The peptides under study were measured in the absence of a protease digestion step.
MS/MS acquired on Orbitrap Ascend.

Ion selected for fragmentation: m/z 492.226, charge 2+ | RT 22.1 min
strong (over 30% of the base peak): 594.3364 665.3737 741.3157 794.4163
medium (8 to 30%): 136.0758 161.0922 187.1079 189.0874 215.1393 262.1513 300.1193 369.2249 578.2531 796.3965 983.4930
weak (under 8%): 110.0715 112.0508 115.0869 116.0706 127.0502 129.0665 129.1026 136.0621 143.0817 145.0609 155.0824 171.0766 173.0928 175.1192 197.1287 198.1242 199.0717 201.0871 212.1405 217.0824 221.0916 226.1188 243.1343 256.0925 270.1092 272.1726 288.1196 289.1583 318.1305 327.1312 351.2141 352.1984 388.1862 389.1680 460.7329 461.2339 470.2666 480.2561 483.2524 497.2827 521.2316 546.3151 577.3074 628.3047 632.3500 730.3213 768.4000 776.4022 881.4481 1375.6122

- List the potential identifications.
  EIYGGSDSR 99%

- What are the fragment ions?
  y1 = 175.1192, y2 = 262.1513, y5 = 521.2316, y6 = 578.2531, y7 = 741.3157, b2 = 243.1343, b3-H2O = 388.1862, a2 = 215.1393, immonium Y = 136.0758
Probable co-eluting peptide: TSEAPQPPR [z=2] - b2 = 189.0874, y2 = 272.1726, b3 = 318.1305, y3 = 369.2249, b4 = 389.1680, y4 = 497.2827, y5 = 594.3364, y6 = 665.3737, y7 = 794.4163, y8 = 881.4481